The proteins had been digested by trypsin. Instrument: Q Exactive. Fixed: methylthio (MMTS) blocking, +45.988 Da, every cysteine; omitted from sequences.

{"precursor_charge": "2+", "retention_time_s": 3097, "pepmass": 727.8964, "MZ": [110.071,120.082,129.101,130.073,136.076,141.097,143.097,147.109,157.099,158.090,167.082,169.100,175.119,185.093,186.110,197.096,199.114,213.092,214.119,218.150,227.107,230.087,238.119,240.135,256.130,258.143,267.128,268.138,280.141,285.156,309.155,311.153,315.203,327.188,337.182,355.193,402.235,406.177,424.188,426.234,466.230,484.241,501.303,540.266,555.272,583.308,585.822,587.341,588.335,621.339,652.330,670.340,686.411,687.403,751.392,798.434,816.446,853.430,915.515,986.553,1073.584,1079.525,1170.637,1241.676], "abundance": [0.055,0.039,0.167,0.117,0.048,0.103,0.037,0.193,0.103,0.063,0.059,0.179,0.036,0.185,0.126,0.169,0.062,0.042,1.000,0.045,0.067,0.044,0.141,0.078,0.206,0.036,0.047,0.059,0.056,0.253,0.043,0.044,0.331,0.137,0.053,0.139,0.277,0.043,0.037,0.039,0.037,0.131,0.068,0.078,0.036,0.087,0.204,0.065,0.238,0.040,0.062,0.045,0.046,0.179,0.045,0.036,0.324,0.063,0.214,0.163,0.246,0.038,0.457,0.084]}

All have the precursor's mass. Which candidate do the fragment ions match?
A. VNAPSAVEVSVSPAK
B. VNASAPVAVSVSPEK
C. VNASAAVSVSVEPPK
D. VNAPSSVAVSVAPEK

A, peptide VNAPSAVEVSVSPAK.

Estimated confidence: confident, 99%
Interpreted peaks: 214.119 is b2, 1170.637 is y12, 315.203 is y3, 816.446 is y8, 402.235 is y4, 285.156 is b3, 1073.584 is y11, 588.335 is y6, 915.515 is y9, 256.130 is int APS, 585.822 is y12 2+, 185.093 is int PS, 687.403 is y7, 129.101 is y1-H2O, 986.553 is y10, 238.119 is int APS-H2O, 484.241 is int PSAVE, 157.099 is int PS-CO, 583.308 is int PSAVEV, 1241.676 is y13, 240.135 is int SAV-H2O, 501.303 is y5, 167.082 is int PS-H2O, 218.150 is y2, 621.339 is y13 2+, 258.143 is int SAV, 798.434 is y8-H2O